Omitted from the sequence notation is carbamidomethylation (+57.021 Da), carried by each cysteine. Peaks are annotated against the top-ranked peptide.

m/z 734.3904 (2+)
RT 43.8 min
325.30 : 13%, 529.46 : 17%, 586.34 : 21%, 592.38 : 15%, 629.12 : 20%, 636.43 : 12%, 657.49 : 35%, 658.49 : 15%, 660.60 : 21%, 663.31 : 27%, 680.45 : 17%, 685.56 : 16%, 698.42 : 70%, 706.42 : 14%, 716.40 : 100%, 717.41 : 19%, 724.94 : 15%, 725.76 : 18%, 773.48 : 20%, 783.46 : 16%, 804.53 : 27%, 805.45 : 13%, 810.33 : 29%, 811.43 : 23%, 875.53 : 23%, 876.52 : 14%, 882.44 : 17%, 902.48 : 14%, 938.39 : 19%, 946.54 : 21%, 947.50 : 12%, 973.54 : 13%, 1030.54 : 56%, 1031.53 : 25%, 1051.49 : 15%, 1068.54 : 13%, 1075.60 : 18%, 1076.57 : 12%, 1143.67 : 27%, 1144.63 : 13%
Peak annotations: y5 636.43; y6 773.48; y7 902.48; y8 973.54; y9 1030.54; y10 1143.67; y11^2+ 629.12; b3 325.30; prec-H2O^2+ 725.76; y9 iso1 1031.53; y10 iso1 1144.63
Sequence: PNIIGAEHYNIAR
Certainty: 0.99
Matched intensity: 25%
Species: Chlamydomonas reinhardtii
Precursor neutral mass: 1466.766 Da
Cleavage: one end was not made by the enzyme
Stretches of unproven order: P1-N2, Y9-R13

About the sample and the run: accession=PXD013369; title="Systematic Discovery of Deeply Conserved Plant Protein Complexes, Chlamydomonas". In terms of species, the sample is from Chlamydomonas reinhardtii. Experimental condition: run type: fraction series; material: whole cells; fraction: 50. Digestion enzyme: trypsin. The spectra were recorded with CID fragmentation. Fragment masses are of low resolution, good to about 0.5 m/z.